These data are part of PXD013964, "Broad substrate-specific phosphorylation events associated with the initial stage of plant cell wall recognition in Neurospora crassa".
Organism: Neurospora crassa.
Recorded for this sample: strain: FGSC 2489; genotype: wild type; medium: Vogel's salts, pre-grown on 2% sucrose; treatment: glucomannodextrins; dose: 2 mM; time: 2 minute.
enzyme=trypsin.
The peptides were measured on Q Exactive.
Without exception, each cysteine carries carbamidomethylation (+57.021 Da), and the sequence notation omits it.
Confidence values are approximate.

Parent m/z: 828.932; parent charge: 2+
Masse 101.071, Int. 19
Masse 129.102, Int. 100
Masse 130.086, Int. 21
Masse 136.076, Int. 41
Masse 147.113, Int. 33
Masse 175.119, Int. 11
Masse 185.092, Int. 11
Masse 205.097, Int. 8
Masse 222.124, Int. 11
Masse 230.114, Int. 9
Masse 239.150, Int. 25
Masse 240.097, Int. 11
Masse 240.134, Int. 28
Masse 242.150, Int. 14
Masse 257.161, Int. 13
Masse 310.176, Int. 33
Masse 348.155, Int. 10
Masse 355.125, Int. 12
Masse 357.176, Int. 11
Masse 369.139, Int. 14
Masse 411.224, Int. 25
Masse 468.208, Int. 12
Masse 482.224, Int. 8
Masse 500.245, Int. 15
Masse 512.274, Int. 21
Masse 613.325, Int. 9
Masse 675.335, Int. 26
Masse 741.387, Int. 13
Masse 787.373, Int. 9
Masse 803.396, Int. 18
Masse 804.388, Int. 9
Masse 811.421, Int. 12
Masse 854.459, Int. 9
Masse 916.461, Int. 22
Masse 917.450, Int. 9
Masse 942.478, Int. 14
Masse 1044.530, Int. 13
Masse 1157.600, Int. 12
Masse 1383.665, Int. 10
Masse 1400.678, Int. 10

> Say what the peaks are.
Q immonium = 101.07; y1-H2O = 129.10; y1-NH3 = 130.09; Y immonium = 136.08; y1 = 147.11; b2-H2O = 239.15; b2-NH3 = 240.13; LQ internal = 242.15; b2 = 257.16; y2 = 310.18; QDL internal = 357.18; y3 = 411.22; b4 = 500.25; y4 = 512.27; b5 = 613.33; y5 = 675.34; b6 = 741.39; y6 = 803.40; b7 = 854.46; y7 = 916.46; y8 = 1044.53; y9 = 1157.60; y11-NH3 = 1383.67; y11 = 1400.68

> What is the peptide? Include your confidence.
  KQQDLQLQYTTYK (confidence 0.99)

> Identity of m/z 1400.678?
The signal at m/z 1400.678 is annotated y11: the last 11 residues (QDLQLQYTTYK), charge 1+.

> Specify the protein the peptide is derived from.
Prefoldin subunit 2 (NCU09249, Q7SF61), residues 10 to 22.

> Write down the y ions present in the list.
y1, y2, y3, y4, y5, y6, y7, y8, y9 and y11.

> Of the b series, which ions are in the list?
b2, b4, b5, b6 and b7.